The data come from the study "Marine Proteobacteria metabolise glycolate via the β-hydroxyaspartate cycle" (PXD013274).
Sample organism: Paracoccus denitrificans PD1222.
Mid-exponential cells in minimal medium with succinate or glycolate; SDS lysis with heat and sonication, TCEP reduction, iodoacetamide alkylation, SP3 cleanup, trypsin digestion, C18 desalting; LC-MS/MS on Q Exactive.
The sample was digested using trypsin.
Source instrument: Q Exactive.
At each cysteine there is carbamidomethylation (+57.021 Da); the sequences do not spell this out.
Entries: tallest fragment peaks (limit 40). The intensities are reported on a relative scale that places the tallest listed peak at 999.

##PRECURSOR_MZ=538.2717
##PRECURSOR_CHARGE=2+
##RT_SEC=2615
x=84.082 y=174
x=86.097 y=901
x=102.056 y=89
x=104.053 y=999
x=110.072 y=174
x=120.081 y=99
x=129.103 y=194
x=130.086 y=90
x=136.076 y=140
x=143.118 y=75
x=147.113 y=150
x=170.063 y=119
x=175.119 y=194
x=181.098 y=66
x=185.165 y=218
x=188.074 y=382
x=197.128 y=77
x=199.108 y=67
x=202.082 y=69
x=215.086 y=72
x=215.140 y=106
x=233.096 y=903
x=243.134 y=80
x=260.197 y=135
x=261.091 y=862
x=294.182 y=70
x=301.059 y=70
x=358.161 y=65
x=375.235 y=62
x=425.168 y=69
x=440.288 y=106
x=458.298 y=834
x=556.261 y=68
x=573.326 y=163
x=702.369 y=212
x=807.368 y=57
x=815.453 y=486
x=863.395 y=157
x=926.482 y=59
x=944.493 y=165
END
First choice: MEIEDPTIK 0.99
Molecular formula: C46H78N10O17S
Calculated monoisotopic mass: 1074.5267 Da
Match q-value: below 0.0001
Protein: Transcription termination factor Rho (rho, A1AXX5)
Location: 163-171
Order not fixed by the main ion series: P6-T7
Peak identities: 104.053 is imm(M) | 233.096 is a(2) | 86.097 is imm(L/I) | 261.091 is b(2) | 458.298 is y(4) | 815.453 is y(7) | 702.369 is y(6) | 129.103 is y(1)-H2O | 84.082 is imm(K-NH3) | 944.493 is y(8) | 573.326 is y(5) | 147.113 is y(1) | 260.197 is y(2) | 215.140 is TI internal | 440.288 is y(4)-H2O | 130.086 is y(1)-NH3 | 102.056 is imm(E) | 243.134 is EI internal | 197.128 is TI-H2O internal | 199.108 is PT internal | 181.098 is PT-H2O internal | 358.161 is IED internal | 926.482 is y(8)-H2O